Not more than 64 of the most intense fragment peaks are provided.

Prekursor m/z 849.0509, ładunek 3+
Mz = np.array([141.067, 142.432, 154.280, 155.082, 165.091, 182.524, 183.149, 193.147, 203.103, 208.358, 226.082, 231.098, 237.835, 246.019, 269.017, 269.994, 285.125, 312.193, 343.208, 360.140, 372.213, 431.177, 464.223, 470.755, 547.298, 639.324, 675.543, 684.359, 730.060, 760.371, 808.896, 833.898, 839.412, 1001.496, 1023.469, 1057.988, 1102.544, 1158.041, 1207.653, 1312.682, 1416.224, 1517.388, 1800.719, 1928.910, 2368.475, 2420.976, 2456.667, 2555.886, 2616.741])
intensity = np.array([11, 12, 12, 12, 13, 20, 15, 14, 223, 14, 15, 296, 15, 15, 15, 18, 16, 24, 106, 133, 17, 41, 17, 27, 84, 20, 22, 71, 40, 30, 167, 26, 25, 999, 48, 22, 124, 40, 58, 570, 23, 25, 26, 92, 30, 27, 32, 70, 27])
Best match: TEEAADGGMQNEPLTPGYHGFPAR, probability 90%
Modified residues: none; Molecular formula: C109H161N31O38S; Matched intensity: 74%; Backbone bonds with an ion: 10 of 23; Protein: RNA binding protein fox-1 homolog 2 (Rbfox2, Q8BP71); Protein positions: 51-74; Residues the ladder does not order: T1-E2, A5-D6, G7-E12, P13-L14, P16-Y18, G20-F21, P22-R24
Matched peaks: y3 +PAR 343.208, y5 +GF 547.298, y6 +H 684.359, y9 +PGY 1001.496, y10 +T 1102.544, y12 +PL 1312.682, y18 1928.910, y20++ +AD 1057.988, b2 +TE 231.098, b3 +E 360.140, b4 +A 431.177, y15-NH3++ 833.898, a2 203.103, internal PG 155.082, internal PLT 312.193

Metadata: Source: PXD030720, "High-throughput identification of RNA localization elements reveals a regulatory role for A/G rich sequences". Sample: Mus musculus. The sample: material: RNA pull-down eluate from differentiated neuronal cell lysate; extract: desthiobiotinylated RNA affinity purification. The proteins had been digested by trypsin. Mass spectrometer: Q Exactive HF. Fragments with a clear isotope pattern were recalculated as singly charged ions.